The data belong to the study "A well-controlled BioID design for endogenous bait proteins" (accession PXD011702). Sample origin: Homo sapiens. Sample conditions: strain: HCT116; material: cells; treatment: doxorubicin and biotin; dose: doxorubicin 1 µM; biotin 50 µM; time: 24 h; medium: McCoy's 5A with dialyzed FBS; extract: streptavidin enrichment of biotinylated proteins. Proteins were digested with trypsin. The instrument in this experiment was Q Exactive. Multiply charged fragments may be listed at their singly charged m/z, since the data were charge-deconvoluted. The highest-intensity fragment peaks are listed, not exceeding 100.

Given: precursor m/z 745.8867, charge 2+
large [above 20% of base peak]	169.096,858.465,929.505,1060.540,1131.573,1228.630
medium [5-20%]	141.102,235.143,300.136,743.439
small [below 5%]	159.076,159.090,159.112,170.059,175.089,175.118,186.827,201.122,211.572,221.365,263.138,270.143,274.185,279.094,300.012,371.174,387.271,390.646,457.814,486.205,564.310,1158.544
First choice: YVPAMADENIIVR
Confidence: 0.99
Protein: Methylcrotonoyl-CoA carboxylase beta chain, mitochondrial (MCCC2, Q9HCC0); Location: 222-234; Neutral mass: 1489.759 Da; Order not shown by the fragments: Y1-V2, E8-I10
Peak assignments:
y11 1228.630
y9 1060.540
y8 929.505
y10 1131.573
internal PA 169.096
y7 858.465
a2 235.143
internal PA-CO 141.102
internal PAM 300.136
y6 743.439
y1 175.118
b2 263.138
y3 387.271
internal PAMA 371.174
y2 274.185